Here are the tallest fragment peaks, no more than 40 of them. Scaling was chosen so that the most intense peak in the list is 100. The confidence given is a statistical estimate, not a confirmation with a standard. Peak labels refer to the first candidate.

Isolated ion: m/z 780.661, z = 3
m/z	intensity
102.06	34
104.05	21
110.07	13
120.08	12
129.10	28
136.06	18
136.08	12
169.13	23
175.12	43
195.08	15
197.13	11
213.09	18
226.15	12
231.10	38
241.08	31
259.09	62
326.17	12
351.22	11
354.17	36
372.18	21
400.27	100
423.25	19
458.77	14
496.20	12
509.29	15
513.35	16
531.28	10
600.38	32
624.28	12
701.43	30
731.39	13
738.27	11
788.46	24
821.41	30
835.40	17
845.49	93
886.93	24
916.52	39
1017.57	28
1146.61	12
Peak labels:
  102.06 a1
  104.05 imm(M)
  175.12 y1
  226.15 int(PK)
  231.10 a2
  241.08 b2-H2O
  259.09 b2
  351.22 y6²⁺
  354.17 b3-H2O
  372.18 b3
  400.27 y3
  423.25 y8²⁺
  458.77 y9²⁺
  509.29 y10²⁺
  513.35 y4
  600.38 y5
  701.43 y6
  788.46 y7
  845.49 y8
  916.52 y9
  1017.57 y10
  1146.61 y11
Match: EELMS(ph)S(ph)DLEETAGSTSIPKR (very high)
Mods: phosphorylation on S5 and phosphorylation on S6 | Monoisotopic mass: 2338.9641 Da | Cleavages seen: 12 of 19 | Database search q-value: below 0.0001 | Protein: Nucleolar protein 56 (NOP56, O00567) | Protein positions: 515-534 | Precursor neutral mass: 2338.961 Da

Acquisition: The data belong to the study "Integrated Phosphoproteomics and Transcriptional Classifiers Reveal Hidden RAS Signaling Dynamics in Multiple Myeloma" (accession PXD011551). The biological material was derived from Homo sapiens. The sample was digested using trypsin. Fragment spectra were generated by HCD and measured on Q Exactive Plus.